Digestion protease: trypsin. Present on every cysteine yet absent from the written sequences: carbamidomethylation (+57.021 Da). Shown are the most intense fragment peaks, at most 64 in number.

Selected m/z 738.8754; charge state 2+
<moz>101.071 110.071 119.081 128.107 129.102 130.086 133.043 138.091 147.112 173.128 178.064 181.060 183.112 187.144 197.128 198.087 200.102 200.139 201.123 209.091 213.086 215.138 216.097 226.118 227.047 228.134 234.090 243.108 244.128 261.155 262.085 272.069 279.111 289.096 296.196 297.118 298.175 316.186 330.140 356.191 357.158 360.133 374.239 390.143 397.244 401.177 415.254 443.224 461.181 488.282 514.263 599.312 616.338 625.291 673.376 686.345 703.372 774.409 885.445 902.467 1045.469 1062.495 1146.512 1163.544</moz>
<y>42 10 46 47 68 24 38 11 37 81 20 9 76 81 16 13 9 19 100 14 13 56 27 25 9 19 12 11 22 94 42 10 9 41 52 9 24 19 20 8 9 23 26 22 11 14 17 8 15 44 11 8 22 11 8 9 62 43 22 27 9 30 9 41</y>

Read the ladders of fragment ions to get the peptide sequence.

Charge 2+ and m/z 738.8754 put the neutral mass of the precursor at 1475.736 Da.

y series, C-terminal residue first, counted from water plus a proton (19.018):
y1 147.112: +128.094 = K
y2 261.155: +114.043 = N
y3 374.239: +113.084 = L/I
y4 488.282: +114.043 = N
y5 616.338: +128.056 = Q
y6 703.372: +87.034 = S
y7 774.409: +71.037 = A
y8 902.467: +128.058 = Q
y9 1062.495: +160.028 = C(+57.02)
y10 1163.544: +101.049 = T
From the final y ion to the full peptide (MH+): 313.20 = an unassigned stretch

Stepping through the b ions from the N-terminus, beginning from a proton (1.007):
b2 201.123: +200.116 = possibly L/I + S, or T + V
b4 415.254: +214.131 = possibly L/I + T

From b 201.123, y 1163.544 and the neutral mass: 113.08 = L/I

Partial sequence: {200.116}LTCQASQNLNK. L is written for L/I.

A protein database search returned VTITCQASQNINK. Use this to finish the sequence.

200.116: VT, 200.116 by calculation
Total: 1475.740 Da calculated, 1475.736 Da from the precursor.

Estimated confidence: 99%
Labelled peaks: 101.071 = imm(Q) | 129.102 = y1-H2O | 130.086 = y1-NH3 | 133.043 = imm(C(cam)) | 147.112 = y1 | 173.128 = a2 | 183.112 = b2-H2O | 187.144 = internal TI-CO | 197.128 = internal TI-H2O | 198.087 = internal SQ-H2O | 200.102 = internal QA | 200.139 = internal NI-CO | 201.123 = b2 | 215.138 = internal TI | 216.097 = internal SQ | 228.134 = internal NI | 234.090 = internal TC-CO | 243.108 = internal QN | 244.128 = y2-NH3 | 261.155 = y2 | 262.085 = internal TC | 289.096 = internal CQ | 296.196 = b3-H2O | 298.175 = internal TIT-H2O | 316.186 = internal TIT | 330.140 = internal SQN | 356.191 = internal QNI | 360.133 = internal CQA | 374.239 = y3 | 390.143 = internal TCQ | 397.244 = b4-H2O | 401.177 = internal ASQN | 415.254 = b4 | 443.224 = y8-NH3^2+ | 461.181 = internal TCQA | 488.282 = y4 | 599.312 = y5-NH3 | 616.338 = y5 | 686.345 = y6-NH3 | 703.372 = y6 | 774.409 = y7 | 885.445 = y8-NH3 | 902.467 = y8 | 1045.469 = y9-NH3 | 1062.495 = y9 | 1146.512 = y10-NH3 | 1163.544 = y10